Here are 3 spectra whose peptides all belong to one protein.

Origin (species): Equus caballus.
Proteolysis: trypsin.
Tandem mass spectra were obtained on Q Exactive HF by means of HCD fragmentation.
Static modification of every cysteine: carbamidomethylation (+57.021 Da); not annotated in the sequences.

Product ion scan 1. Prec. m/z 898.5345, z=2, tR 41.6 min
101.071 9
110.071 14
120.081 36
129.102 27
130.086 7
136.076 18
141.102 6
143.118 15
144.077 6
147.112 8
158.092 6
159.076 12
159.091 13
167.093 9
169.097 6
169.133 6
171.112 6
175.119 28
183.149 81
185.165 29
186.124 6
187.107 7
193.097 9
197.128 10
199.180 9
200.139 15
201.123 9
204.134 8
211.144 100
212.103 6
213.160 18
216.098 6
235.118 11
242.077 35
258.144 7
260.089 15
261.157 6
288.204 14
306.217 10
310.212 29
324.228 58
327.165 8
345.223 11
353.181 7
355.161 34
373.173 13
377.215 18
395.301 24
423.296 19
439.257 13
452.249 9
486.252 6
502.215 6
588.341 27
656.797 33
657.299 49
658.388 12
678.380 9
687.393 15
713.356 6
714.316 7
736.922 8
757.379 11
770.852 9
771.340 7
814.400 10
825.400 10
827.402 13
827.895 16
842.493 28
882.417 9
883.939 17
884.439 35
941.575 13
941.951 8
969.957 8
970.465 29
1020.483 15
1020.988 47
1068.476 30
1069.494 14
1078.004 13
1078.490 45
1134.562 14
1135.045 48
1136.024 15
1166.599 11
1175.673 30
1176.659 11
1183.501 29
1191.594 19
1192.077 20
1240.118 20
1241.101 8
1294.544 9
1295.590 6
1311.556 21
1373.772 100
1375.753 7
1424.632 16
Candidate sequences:
#1 LPLVPTPHVALPCLLR: 99%
Assignments:
y1 175.119
y2 288.204
y7 842.493
y10 1175.673
y10(2+) 588.341
y12 1373.772
y12(2+) 687.393
y13(2+) 736.922
b2 211.144
b3 324.228
b4 423.296
y1-NH3 158.092
y12-H2O(2+) 678.380
b3-H2O 306.217
a2 183.149
a4 395.301
internal PLV 310.212
imm H 110.071

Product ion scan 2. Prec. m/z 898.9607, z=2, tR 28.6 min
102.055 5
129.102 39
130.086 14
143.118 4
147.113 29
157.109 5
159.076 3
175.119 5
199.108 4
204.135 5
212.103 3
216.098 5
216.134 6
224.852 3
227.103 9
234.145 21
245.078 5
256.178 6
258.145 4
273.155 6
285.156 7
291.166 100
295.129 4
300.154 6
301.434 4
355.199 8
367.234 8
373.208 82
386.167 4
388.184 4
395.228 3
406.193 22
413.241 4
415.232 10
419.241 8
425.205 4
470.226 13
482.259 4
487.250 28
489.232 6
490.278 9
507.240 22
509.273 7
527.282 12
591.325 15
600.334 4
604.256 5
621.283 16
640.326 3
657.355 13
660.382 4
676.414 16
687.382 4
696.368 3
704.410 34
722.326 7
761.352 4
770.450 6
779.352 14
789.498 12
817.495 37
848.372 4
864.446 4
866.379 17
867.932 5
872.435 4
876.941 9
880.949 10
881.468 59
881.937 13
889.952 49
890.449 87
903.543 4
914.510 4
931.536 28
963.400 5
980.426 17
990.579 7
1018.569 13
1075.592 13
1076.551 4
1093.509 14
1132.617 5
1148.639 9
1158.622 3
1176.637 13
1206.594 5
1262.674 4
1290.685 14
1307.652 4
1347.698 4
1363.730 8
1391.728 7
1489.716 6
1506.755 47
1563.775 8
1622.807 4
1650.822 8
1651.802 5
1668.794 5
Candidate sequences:
#1 RVYATILNSGTNTDGSK: 99%
Assignments:
y1 147.113
y2 234.145
y3 291.166
y4 406.193
y5 507.240
y6 621.283
y7 722.326
y8 779.352
y9 866.379
y10 980.426
y11 1093.509
y12 1206.594
y13 1307.652
b2 256.178
b3 419.241
b4 490.278
b5 591.325
b6 704.410
b7 817.495
b8 931.536
b9 1018.569
b10 1075.592
b11 1176.637
b12 1290.685
b13 1391.728
b13(2+) 696.368
b14 1506.755
b15 1563.775
b16 1650.822
y1-H2O 129.102
y1-NH3 130.086
y2-H2O 216.134
y3-H2O 273.155
y4-H2O 388.184
y5-H2O 489.232
y6-NH3 604.256
y9-H2O 848.372
y10-NH3 963.400
y16-H2O 1622.807
b6-NH3 687.382
b8-NH3 914.510
b11-H2O 1158.622
b14-NH3 1489.716
a6 676.414
a7 789.498
a8 903.543
a9 990.579
a11 1148.639
a13 1363.730
p-H2O(2+) 889.952
p-NH3(2+) 890.449
internal GT 159.076
internal TN 216.098

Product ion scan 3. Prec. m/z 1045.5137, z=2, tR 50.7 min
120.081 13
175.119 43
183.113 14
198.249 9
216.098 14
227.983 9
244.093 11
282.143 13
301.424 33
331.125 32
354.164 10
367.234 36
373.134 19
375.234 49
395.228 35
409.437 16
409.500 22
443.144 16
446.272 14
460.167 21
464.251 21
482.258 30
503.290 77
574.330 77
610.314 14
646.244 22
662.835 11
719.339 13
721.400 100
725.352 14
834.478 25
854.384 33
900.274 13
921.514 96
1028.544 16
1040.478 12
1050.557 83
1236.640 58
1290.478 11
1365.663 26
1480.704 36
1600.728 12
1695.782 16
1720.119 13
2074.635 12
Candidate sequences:
#1 [-17.0265]-QGLLSQDEWESLFAGASLR: 99%
Assignments:
y1 175.119
y3 375.234
y4 446.272
y5 503.290
y6 574.330
y7 721.400
y8 834.478
y9 921.514
y10 1050.557
y11 1236.640
y12 1365.663
y13 1480.704
y15 1695.782
b3 282.143
b4 395.228
b5 482.258
b6 610.314
b7 725.352
b8 854.384
b9 1040.478
b5-H2O 464.251
a4 367.234
internal SQ 216.098
internal QD 244.093
internal SQD 331.125
internal QDE 373.134
internal SQDE 460.167
imm F 120.081

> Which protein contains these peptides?
Fatty acid synthase (FASN, F7DDN1).